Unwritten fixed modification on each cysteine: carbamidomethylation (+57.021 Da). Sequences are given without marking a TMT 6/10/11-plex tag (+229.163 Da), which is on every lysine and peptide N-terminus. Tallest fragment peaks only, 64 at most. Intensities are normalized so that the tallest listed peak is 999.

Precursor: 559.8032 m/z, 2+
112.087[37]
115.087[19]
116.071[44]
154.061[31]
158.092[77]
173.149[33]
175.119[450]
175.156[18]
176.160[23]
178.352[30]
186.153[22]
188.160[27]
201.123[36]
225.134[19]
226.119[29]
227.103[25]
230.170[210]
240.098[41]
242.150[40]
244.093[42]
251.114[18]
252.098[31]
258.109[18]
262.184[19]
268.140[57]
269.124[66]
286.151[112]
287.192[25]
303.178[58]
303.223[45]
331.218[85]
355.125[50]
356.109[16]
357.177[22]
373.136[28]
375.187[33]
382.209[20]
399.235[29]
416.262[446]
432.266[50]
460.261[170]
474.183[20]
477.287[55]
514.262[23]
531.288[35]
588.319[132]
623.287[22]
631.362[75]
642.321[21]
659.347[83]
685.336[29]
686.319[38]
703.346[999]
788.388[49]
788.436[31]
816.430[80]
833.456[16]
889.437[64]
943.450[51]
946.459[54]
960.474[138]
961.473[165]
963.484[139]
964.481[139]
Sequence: TEQDIQR, secure
PTMs: only the fixed ones | Calculated monoisotopic mass: 1117.5930 Da | Intensity explained: 69% | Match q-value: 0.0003 | From protein: Protein CLEC16A (CLEC16A, Q2KHT3) | Protein's organism: Homo sapiens | Neutral mass: 1117.592 Da | Order not fixed by the main ion series: none
Matched peaks: 175.119 (y(1) +R), 303.178 (y(2) +Q), 416.262 (y(3) +I), 531.288 (y(4) +D), 659.347 (y(5) +Q), 788.388 (y(6) +E), 331.218 (b(1) +T), 460.261 (b(2) +E), 588.319 (b(3) +Q), 703.346 (b(4) +D), 816.430 (b(5) +I), 158.092 (y(1)-17), 286.151 (y(2)-17), 399.235 (y(3)-17), 514.262 (y(4)-17), 642.321 (y(5)-17), 685.336 (b(4)-18), 686.319 (b(4)-17), 303.223 (a(1)), 432.266 (a(2)), 788.436 (a(5)), 240.098 (int EQ-18), 242.150 (int IQ), 244.093 (int QD), 258.109 (int EQ), 355.125 (int EQD-18), 357.177 (int QDI), 373.136 (int EQD), 112.087 (imm R-17), 230.170 (whole tag)

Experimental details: Species listed for the study: Homo sapiens and Mus musculus. Experimental condition: material: patient-derived xenograft tumor; clinical group: ER-positive breast cancer; fraction: 05. The enzyme used for digestion was trypsin. Instrument used: LTQ Orbitrap. Fragmentation used: HCD.